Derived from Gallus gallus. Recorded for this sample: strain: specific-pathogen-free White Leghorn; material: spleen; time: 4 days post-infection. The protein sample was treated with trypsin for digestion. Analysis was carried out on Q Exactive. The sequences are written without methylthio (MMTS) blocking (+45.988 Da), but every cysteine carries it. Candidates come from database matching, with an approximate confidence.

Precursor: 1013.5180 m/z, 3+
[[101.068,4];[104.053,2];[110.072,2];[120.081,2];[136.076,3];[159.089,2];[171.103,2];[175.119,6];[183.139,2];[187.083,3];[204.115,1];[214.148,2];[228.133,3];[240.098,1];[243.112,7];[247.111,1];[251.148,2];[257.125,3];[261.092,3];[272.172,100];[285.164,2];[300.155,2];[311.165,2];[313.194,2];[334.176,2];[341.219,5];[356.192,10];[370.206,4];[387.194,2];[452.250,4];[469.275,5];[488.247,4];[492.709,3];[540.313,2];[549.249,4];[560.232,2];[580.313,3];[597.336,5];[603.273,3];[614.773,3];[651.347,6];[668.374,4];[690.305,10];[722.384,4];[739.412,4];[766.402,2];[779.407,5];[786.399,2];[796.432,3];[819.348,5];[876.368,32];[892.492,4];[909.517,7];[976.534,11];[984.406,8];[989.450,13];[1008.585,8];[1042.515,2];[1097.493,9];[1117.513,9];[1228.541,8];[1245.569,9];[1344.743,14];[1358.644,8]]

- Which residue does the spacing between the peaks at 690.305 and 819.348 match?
  The spacing of 129.043 matches glutamate (E), whose residue mass is 129.043.

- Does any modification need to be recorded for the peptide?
  The answer is no.

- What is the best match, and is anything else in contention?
  QNLLQAAGLVGQTSGELLQQIGESDTDPR [99%]

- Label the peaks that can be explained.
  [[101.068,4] [n/a];[104.053,2] [n/a];[110.072,2] [n/a];[120.081,2] [n/a];[136.076,3] [n/a];[159.089,2] [n/a];[171.103,2] [n/a];[175.119,6] [y1];[183.139,2] [n/a];[187.083,3] [n/a];[204.115,1] [n/a];[214.148,2] [n/a];[228.133,3] [internal-NL];[240.098,1] [n/a];[243.112,7] [b2];[247.111,1] [n/a];[251.148,2] [n/a];[257.125,3] [internal-QQ];[261.092,3] [n/a];[272.172,100] [y2];[285.164,2] [n/a];[300.155,2] [internal-GEL];[311.165,2] [n/a];[313.194,2] [n/a];[334.176,2] [n/a];[341.219,5] [internal-NLL];[356.192,10] [b3];[370.206,4] [internal-LQQ];[387.194,2] [y3];[452.250,4] [b4-NH3];[469.275,5] [b4];[488.247,4] [y4];[492.709,3] [n/a];[540.313,2] [n/a];[549.249,4] [n/a];[560.232,2] [n/a];[580.313,3] [b5-NH3];[597.336,5] [b5];[603.273,3] [y5];[614.773,3] [y11-NH3(2+)];[651.347,6] [b6-NH3];[668.374,4] [b6];[690.305,10] [y6];[722.384,4] [b7-NH3];[739.412,4] [b7];[766.402,2] [n/a];[779.407,5] [b8-NH3];[786.399,2] [n/a];[796.432,3] [b8];[819.348,5] [y7];[876.368,32] [y8];[892.492,4] [b9-NH3];[909.517,7] [b9];[976.534,11] [n/a];[984.406,8] [n/a];[989.450,13] [y9];[1008.585,8] [b10];[1042.515,2] [n/a];[1097.493,9] [n/a];[1117.513,9] [y10];[1228.541,8] [y11-NH3];[1245.569,9] [y11];[1344.743,14] [n/a];[1358.644,8] [y12]]
Looks chimeric with: HLEGMSEEAIMELNLPTGIPIVYELDK [z=3] - 251.148 b2, 766.402 y6, 976.534 y8, 984.406 b9, 1097.493 b10, 1344.743 y12